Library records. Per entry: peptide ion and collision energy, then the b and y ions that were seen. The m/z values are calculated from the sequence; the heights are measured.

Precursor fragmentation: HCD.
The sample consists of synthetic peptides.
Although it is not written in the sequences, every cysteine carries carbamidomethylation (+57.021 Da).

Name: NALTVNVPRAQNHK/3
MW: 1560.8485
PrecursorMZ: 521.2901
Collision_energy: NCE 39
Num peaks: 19
147.113 34 y1
186.087 93 b2
284.172 28 y2
299.171 47 b3
398.215 9 y3
400.219 6 b4
425.736 16 y7++
475.270 10 y8++
532.291 54 y9++
581.826 54 y10++
582.828 5 b11++
597.310 5 y5
632.349 99 y11++
688.891 33 y12++
724.410 5 y13++
850.464 100 y7
949.533 15 y8
1063.576 48 y9
1162.644 11 y10

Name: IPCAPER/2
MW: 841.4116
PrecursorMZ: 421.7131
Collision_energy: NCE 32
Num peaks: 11
175.119 9 y1
211.144 3 b2
304.162 1 y2
316.645 2 y5++
365.171 100 y6++
371.175 2 b3
401.214 17 y3
442.212 1 b4
472.251 35 y4
632.282 66 y5
729.335 34 y6

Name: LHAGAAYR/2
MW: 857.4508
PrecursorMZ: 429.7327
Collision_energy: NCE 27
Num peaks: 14
175.119 4 y1
251.150 54 b2
322.187 12 b3
338.182 1 y2
373.191 71 y7++
379.209 1 b4
409.219 2 y3
450.246 1 b5
480.257 2 y4
521.283 1 b6
537.278 30 y5
608.315 100 y6
684.346 1 b7
745.374 3 y7

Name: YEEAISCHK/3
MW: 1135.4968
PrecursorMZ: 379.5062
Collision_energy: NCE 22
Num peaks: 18
147.113 5 y1
222.605 1 y3++
266.121 24 y4++
284.172 9 y2
293.113 35 b2
322.663 15 y5++
358.181 18 y6++
422.156 13 b3
422.703 50 y7++
444.202 16 y3
487.224 68 y8++
493.193 24 b4
495.703 1 b8++
531.234 100 y4
606.277 1 b5
644.318 19 y5
715.356 19 y6
844.398 1 y7

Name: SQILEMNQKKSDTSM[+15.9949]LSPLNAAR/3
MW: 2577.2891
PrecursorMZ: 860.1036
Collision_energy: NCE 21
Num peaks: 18
216.098 42 b2
329.182 86 b3
571.309 29 b5
641.373 77 y6
701.853 39 b12++
702.349 69 b6
728.405 87 y7
752.377 33 b13++
795.893 25 b14++
841.489 52 y8
925.953 86 b16++
938.981 34 y17++
969.469 35 b17++
1004.501 41 y18++
1069.022 60 y19++
1125.564 100 y20++
1176.604 51 y11
1182.107 43 y21++

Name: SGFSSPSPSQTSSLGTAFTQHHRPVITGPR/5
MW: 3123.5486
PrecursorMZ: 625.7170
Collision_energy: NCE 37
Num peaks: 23
145.061 7 b2
175.119 18 y1
272.172 36 y2
292.129 7 b3
379.161 5 b4
448.277 11 y8++
516.807 19 y9++
539.630 11 y14+++
573.313 5 y15+++
585.336 18 y10++
592.320 16 y16+++
649.365 14 y11++
650.278 4 b7
699.889 32 y12++
739.446 26 y7
773.423 60 y13++
808.942 41 y14++
859.466 25 y15++
887.977 100 y16++
944.519 15 y17++
988.035 16 y18++
1031.551 21 y19++
1082.074 12 y20++

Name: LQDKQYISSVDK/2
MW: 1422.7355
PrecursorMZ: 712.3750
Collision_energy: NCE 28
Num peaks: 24
147.113 41 y1
242.150 69 b2
262.140 63 y2
357.177 31 b3
361.208 16 y3
448.240 21 y4
485.272 14 b4
534.290 15 y9++
535.272 79 y5
591.804 51 y10++
613.330 34 b5
639.322 7 b11++
648.356 34 y6
655.833 44 y11++
776.394 25 b6
811.420 53 y7
889.478 42 b7
939.478 64 y8
976.510 12 b8
1063.542 9 b9
1067.573 29 y9
1162.610 14 b10
1182.600 100 y10
1277.637 27 b11

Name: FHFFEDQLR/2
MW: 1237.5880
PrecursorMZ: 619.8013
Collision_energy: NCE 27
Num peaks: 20
175.119 4 y1
285.135 100 b2
288.203 1 y2
404.203 1 y6++
416.262 9 y3
432.203 25 b3
476.203 1 b7++
477.738 1 y7++
531.289 5 y4
532.745 1 b8++
546.267 44 y8++
579.271 2 b4
660.331 7 y5
708.314 1 b5
807.400 26 y6
823.341 1 b6
951.400 1 b7
954.468 68 y7
1064.484 1 b8
1091.527 1 y8

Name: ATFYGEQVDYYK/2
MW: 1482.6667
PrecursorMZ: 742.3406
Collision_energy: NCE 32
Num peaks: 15
147.113 12 y1
173.092 15 b2
310.176 24 y2
320.160 6 b3
473.239 24 y3
483.224 1 b4
582.764 4 y9++
588.266 29 y4
669.288 2 b6
687.335 25 y5
815.393 16 y6
944.436 13 y7
1001.457 100 y8
1164.521 56 y9
1311.589 15 y10

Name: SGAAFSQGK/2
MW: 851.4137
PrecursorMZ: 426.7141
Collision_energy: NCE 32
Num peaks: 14
145.061 100 b2
147.113 15 y1
204.134 32 y2
216.098 86 b3
283.650 5 y5++
287.135 13 b4
319.169 2 y6++
332.193 16 y3
419.225 68 y4
434.203 4 b5
566.293 85 y5
637.330 72 y6
708.367 23 y7
765.389 13 y8

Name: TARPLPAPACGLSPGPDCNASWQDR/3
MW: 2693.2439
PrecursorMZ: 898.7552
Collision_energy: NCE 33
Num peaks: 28
173.092 6 b2
175.119 40 y1
290.146 11 y2
329.193 12 b3
402.740 10 b8++
418.204 18 y3
438.259 12 b9++
518.274 5 b10++
539.330 17 b5
546.785 10 b11++
604.284 24 y4
624.757 42 y10++
653.267 16 y11++
691.316 43 y5
701.794 100 y12++
707.420 77 b7
745.310 6 y13++
762.353 28 y6
875.510 31 b9
876.396 26 y7
1035.540 7 b10
1036.427 60 y8
1092.562 46 b11
1205.646 18 b12
1292.678 50 b13
1305.528 36 y11
1402.580 93 y12
1489.612 18 y13

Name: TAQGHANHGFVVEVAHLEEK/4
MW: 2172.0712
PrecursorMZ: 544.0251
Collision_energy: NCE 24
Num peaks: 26
147.113 34 y1
173.092 55 b2
276.155 27 y2
301.151 13 b3
328.174 17 y5++
363.693 9 y6++
409.189 20 b8++
413.227 6 y7++
437.699 18 b9++
511.234 16 b10++
518.282 21 y4
527.282 16 y9++
552.606 11 b16+++
560.768 13 b11++
576.817 21 y10++
590.301 19 b17+++
605.976 16 y16+++
624.983 66 y17+++
633.315 55 b18+++
655.341 17 y5
667.669 100 y18+++
674.823 31 b13++
676.329 31 b19+++
678.862 28 y12++
691.348 32 y19+++
724.357 21 b14++